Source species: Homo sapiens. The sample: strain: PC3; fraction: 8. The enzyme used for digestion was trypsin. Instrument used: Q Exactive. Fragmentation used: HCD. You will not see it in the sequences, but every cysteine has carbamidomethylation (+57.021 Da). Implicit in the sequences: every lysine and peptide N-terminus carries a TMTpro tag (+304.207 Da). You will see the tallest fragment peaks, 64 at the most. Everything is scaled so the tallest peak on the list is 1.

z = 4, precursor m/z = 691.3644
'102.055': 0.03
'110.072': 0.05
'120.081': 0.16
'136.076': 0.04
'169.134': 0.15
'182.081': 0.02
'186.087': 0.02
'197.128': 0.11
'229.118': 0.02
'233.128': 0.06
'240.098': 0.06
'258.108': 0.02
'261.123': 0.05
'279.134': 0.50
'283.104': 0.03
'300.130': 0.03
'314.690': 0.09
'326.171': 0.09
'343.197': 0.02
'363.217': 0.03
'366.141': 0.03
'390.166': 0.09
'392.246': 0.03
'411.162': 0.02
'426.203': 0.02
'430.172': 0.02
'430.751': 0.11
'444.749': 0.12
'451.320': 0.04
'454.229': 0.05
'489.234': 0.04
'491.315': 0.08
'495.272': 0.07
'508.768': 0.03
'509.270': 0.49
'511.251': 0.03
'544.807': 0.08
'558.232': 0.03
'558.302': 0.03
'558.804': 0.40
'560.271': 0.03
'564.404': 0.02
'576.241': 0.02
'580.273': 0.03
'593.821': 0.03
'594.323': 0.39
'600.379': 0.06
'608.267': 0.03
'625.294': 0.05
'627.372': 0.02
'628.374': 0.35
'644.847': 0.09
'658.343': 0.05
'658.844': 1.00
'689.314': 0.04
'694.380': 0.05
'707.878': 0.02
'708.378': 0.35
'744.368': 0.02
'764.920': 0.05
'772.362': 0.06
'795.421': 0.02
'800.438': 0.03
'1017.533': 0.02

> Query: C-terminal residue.
It is tyrosine (Y).

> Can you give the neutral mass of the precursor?
2761.428 Da, from (m/z − 1.00728) × 4.

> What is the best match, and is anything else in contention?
{"SVHPYEVAEVIALPVEQGNFPY": "99%"}

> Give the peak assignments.
immonium E at 102.055 | immonium H at 110.072 | immonium F at 120.081 | immonium Y at 136.076 | int PV-CO at 169.134 | y1 at 182.081 | int QG at 186.087 | int PV at 197.128 | int EV at 229.118 | int EQ-H2O at 240.098 | int EQ at 258.108 | y2-H2O at 261.123 | y2 at 279.134 | int QGN at 300.130 | b3^2+ at 314.690 | int PVE at 326.171 | b4^2+ at 363.217 | int PYE at 390.166 | b1 at 392.246 | y3 at 426.203 | b5^2+ at 444.749 | int PVEQ at 454.229 | int PYEV at 489.234 | b2 at 491.315 | b6^2+ at 509.270 | int PVEQG at 511.251 | b7^2+ at 558.804 | int PYEVA at 560.271 | b8^2+ at 594.323 | a3 at 600.379 | int PVEQGN at 625.294 | b3 at 628.374 | b9^2+ at 658.844 | int PYEVAE at 689.314 | b10^2+ at 708.378 | b11^2+ at 764.920 | b12^2+ at 800.438 | b6 at 1017.533

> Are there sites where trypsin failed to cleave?
None were missed.

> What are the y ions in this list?
y1, y2 and y3.